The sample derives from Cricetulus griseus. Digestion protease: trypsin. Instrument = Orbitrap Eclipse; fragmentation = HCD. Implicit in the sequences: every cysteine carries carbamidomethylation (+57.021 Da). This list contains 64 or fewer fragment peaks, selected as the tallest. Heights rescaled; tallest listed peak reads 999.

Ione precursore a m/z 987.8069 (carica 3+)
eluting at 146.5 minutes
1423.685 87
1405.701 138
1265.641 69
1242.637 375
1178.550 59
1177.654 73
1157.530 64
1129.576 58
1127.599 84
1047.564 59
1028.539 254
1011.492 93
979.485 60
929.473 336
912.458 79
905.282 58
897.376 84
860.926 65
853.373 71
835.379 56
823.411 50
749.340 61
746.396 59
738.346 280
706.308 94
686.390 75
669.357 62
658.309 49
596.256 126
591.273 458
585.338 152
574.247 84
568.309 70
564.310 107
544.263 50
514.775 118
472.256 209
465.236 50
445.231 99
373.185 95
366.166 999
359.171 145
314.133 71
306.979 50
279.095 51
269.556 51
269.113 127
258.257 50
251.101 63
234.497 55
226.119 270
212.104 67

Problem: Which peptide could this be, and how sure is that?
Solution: NPFLITNEVVDYISGGGFSNVFPQPSY (confident)

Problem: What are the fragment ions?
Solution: y2 269.113 | y3 366.166 | y5 591.273 | y6 738.346 | b2 212.104 | b3 359.171 | b4 472.256 | b5 585.338 | b6 686.390 | b8 929.473 | b9 1028.539 | b11 1242.637 | b12 1405.701 | y2-18 251.101 | y5-17 574.247 | b5-17 568.309 | b6-17 669.357 | internal PQ 226.119 | internal DY 279.095 | internal FPQ 373.185

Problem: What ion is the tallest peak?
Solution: The identity of the m/z 366.166 peak is y3: the last 3 residues (PSY), charge 1+.

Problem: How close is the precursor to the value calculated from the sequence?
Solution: Error -8.2 ppm vs. calculated m/z 987.8150.